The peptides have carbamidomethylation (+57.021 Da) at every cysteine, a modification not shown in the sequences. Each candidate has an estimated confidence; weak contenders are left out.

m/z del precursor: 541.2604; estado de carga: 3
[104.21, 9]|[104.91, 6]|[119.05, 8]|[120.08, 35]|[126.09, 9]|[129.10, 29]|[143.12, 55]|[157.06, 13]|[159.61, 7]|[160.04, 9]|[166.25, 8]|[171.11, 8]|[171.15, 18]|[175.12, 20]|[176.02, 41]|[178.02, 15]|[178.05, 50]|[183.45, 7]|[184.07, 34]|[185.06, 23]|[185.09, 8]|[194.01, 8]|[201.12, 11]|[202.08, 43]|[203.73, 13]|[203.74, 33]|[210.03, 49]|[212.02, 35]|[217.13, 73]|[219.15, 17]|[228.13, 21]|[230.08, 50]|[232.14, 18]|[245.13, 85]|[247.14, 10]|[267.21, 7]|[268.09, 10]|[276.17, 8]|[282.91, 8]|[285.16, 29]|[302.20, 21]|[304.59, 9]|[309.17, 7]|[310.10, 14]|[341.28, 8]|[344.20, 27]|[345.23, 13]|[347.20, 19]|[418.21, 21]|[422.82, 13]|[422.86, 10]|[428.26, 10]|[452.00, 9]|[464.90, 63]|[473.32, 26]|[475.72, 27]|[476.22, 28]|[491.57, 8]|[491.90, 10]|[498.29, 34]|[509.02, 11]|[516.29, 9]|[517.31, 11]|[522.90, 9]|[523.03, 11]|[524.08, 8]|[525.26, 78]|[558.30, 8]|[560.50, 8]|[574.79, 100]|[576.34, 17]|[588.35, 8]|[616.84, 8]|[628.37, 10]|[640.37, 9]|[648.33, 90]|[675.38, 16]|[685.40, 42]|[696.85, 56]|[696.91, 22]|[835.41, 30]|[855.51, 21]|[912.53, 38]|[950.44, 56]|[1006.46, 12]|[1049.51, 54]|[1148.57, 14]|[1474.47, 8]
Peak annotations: 120.08 (F immonium), 175.12 (y1), 202.08 (a2), 230.08 (b2), 232.14 (y2), 310.10 (b3-NH3), 344.20 (int. PFV), 345.23 (y3), 418.21 (y7 2+), 464.90 (y12 3+), 473.32 (y4), 475.72 (y8 2+), 476.22 (y8 2+ isotope), 525.26 (y9 2+), 558.30 (int. PFVVD), 574.79 (y10 2+), 588.35 (y5), 648.33 (y11 2+), 675.38 (y6), 696.85 (y12 2+), 835.41 (y7), 950.44 (y8), 1049.51 (y9), 1148.57 (y10)
Interpretation: NDPFVVDCSDKLGR
Conf.: near certain
Modifications: only the fixed ones
Error: +1.7 ppm
Explained intensity: 43%
Backbone bonds with an ion: 12 of 13
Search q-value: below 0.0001
Protein: AT-rich interactive domain-containing protein 1A (ARID1A, O14497)
Taxon: Homo sapiens
Residues the ladder does not order: N1-D2

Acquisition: Sample organism: Homo sapiens. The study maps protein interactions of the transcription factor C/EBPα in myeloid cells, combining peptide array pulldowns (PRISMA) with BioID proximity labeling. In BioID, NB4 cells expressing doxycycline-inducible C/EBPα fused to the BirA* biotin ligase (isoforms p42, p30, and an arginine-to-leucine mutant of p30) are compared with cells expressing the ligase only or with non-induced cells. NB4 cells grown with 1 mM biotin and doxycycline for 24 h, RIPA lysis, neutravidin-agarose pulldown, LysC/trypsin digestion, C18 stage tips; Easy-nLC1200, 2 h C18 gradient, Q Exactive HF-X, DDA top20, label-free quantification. Experimental condition: strain: NB4; material: cells; extract: neutravidin pulldown of biotinylated proteins; method: BioID, label-free DDA, Q Exactive HF-X. Proteolytic enzyme: trypsin. Ion dissociation was performed by HCD.